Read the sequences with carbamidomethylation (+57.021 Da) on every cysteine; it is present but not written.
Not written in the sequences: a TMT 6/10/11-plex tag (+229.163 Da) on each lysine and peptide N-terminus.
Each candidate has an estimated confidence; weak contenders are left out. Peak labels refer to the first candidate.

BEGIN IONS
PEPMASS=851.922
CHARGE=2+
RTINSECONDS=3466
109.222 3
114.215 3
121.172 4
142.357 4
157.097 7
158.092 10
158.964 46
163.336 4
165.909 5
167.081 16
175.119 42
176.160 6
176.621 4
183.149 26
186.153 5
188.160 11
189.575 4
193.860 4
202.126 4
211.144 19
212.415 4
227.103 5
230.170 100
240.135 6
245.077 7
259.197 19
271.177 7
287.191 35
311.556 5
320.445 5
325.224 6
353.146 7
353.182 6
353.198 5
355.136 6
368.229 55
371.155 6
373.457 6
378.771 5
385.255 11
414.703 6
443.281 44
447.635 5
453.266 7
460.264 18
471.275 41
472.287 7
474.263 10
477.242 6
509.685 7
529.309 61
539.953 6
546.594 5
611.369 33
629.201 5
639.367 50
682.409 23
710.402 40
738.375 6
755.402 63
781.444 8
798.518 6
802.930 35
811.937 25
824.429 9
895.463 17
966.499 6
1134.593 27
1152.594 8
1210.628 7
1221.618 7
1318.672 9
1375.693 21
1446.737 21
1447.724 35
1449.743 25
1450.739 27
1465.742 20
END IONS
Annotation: 175.119 y(1) +R; 385.255 y(3) +PL; 472.287 y(4) +S; 529.309 y(5) +G; 755.402 y(7) +PE; 287.191 b(1) +G; 471.275 b(3) +PS; 639.367 b(5) +PA; 710.402 b(6) +A; 781.444 b(7) +A; 158.092 y(1)-NH3; 271.177 y(2)-NH3; 368.229 y(3)-NH3; 738.375 y(7)-NH3; 824.429 y(8)-H3PO4; 895.463 y(9)-H3PO4; 966.499 y(10)-H3PO4; 1134.593 y(12)-H3PO4; 1221.618 y(13)-H3PO4; 1318.672 y(14)-H3PO4; 453.266 b(3)-H2O; 259.197 a(1); 443.281 a(3); 611.369 a(5); 682.409 a(6); 802.930 precursor-H3PO4²⁺; 183.149 internal PL-CO; 211.144 internal PL; 227.103 internal PE; 240.135 internal PAA; 353.182 internal PSPA; 371.155 internal PEGS; 230.170 intact tag
Proposed peptides: {"GPSPAAAS(ph)PEGSPLR": 0.99}
Formula: C67[13C]4H117N19[15N]O26P
Calculated monoisotopic mass: 1701.8290 Da
Matched intensity: 65%
Bonds covered: 10 of 14
Protein: GEM-interacting protein (GMIP, Q9P107)

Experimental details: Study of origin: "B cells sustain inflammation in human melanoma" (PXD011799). The sample was taken from Homo sapiens. Experimental condition: material: EBV-immortalized B cells (peripheral blood and tumor-associated); extract: TiO2 phosphopeptide enrichment; fraction: 9. The digesting enzyme was trypsin. Mass spectrometer: Orbitrap Fusion Lumos. Fragmentation method: HCD.